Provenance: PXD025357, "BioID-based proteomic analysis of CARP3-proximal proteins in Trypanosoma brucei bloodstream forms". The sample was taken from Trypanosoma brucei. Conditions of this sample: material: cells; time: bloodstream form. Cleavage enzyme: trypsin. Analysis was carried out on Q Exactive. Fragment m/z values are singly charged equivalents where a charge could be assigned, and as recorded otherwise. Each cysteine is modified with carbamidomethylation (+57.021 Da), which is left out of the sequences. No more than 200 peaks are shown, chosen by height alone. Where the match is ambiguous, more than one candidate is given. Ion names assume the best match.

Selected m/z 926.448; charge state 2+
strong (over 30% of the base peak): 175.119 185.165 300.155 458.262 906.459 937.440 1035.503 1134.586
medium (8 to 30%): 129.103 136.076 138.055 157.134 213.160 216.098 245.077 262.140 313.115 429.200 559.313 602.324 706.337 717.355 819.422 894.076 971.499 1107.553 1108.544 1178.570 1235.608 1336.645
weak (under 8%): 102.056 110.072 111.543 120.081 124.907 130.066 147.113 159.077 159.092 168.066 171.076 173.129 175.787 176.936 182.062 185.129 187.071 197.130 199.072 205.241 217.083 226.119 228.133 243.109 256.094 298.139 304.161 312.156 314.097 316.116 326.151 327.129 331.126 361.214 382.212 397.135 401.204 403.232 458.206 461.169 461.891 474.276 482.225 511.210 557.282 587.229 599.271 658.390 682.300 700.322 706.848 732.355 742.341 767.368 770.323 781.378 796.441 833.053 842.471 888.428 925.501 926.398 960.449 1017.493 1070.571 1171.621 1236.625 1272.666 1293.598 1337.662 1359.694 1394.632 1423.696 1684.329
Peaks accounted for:
immonium E	102.06
y1-H2O	129.10
y1	147.11
a2	157.13
internal-AD-CO	159.08
b2	185.13
internal-AD	187.07
internal-PV	197.13
internal-ES-H2O	199.07
internal-ES	217.08
internal-DE	245.08
y2	262.14
b3	300.16
internal-PVD	312.16
internal-ADE	316.12
y3	361.21
a4	401.20
b4	429.20
y4	458.26
y5	559.31
b6-H2O	599.27
b7-H2O	700.32
y6	706.34
y7	819.42
y8	906.46
y9-CH4SO	971.50
y9-H2O	1017.49
y9	1035.50
y10-CH4SO	1070.57
y10	1134.59
y11-CH4SO	1171.62
y11	1235.61
y12-CH4SO	1272.67
b12	1293.60
y12	1336.65
y13-CH4SO	1359.69
b13	1394.63
y13	1423.70
First choice: LADESTTVESLM[Oxidation]TPVDK
Match probability: 99%
Mods: oxidation on M12; Calculated mass: 1850.8819 Da; Share of listed intensity explained: 53%; Taxon: Trypanosoma brucei